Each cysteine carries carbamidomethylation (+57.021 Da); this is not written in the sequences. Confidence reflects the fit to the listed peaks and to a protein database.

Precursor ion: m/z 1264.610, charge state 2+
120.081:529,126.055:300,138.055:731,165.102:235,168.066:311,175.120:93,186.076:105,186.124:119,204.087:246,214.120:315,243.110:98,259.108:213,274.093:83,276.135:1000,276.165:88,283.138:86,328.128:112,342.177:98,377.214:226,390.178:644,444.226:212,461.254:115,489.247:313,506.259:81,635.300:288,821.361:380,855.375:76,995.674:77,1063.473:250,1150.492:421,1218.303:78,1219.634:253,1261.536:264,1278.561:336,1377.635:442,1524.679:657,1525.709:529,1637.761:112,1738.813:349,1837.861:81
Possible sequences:
  FQNVNSVTIFVQSNQGEEETTR at M+1 (prob. 90%)
Calculated monoisotopic mass: 2526.1987 Da
Intensity explained: 69%
Order taken from the database: F1-Q2, N5-S6, N14-Q15, G16-E17
Assignments:
| m/z | ion |
|---|---|
| 120.081 | immonium F |
| 175.120 | y1 |
| 186.124 | internal NV-CO |
| 214.120 | internal NV |
| 243.110 | internal QN |
| 259.108 | b2-NH3 |
| 276.135 | b2 |
| 276.165 | y2 |
| 342.177 | internal QNV |
| 377.214 | y3 |
| 390.178 | b3 |
| 461.254 | a4 |
| 489.247 | b4 |
| 506.259 | y4 |
| 635.300 | y5 |
| 821.361 | y7 |
| 1063.473 | y9 |
| 1150.492 | y10 |
| 1261.536 | y11-NH3 |
| 1278.561 | y11 |
| 1377.635 | y12 |
| 1524.679 | y13 |
| 1637.761 | y14 |
| 1738.813 | y15 |
| 1837.861 | y16 |

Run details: The specimen is from Homo sapiens. Sample details: material: ejaculated spermatozoa. Digestion of the proteins employed trypsin. Tandem mass spectra were obtained by HCD.